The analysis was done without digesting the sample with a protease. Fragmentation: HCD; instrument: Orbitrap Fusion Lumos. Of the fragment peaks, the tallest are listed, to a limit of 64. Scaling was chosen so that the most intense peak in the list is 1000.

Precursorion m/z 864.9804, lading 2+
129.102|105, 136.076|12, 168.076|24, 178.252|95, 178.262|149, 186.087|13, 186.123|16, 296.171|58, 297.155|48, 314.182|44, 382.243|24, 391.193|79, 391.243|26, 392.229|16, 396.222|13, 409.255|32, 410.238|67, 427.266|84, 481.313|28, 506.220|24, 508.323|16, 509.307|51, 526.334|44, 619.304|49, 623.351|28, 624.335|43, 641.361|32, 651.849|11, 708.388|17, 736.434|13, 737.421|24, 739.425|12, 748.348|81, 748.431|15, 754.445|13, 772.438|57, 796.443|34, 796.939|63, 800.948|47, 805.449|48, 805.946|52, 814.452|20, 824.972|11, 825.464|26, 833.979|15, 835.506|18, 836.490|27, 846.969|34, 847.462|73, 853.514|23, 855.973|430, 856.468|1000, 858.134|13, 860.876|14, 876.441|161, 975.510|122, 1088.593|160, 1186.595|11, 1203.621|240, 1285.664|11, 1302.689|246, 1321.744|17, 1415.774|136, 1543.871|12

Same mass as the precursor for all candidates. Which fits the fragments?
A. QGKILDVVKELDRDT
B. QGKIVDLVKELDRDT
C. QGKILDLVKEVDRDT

B; QGKIVDLVKELDRDT. Matching the b and y ions to the spectrum gives 19 for A, 23 for B and 13 for C.

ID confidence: 99%
Peak annotations: 856.468 prec-NH3++ | 855.973 prec-H2O++ | 1302.689 y11 | 1203.621 y10 | 876.441 y7 | 1088.593 y9 | 1415.774 y12 | 975.510 y8 | 427.266 b4 | 748.348 y6 | 391.193 y3 | 410.238 b4-NH3 | 796.939 b14-NH3++ | 296.171 b3-H2O | 772.438 y13++ | 805.946 b14++ isotope | 509.307 b5-NH3 | 619.304 y5 | 805.449 b14++ | 297.155 b3-NH3 | 800.948 y14++ | 314.182 b3 | 526.334 b5 | 624.335 b6-NH3 | 796.443 b14-H2O++ | 409.255 b4-H2O | 641.361 b6 | 623.351 b6-H2O | 836.490 b8-NH3 | 737.421 b7-NH3 | 506.220 y4 | 168.076 b2-H2O | 853.514 b8 | 835.506 b8-H2O | 1321.744 b12-NH3 | 708.388 y12++ | 186.123 int(GK) | 508.323 b5-H2O | 754.445 b7 | 736.434 b7-H2O | 186.087 b2 | 1543.871 y13 | 739.425 b13-NH3++ | 1186.595 y10-NH3 | 651.849 y11++ | 1285.664 y11-NH3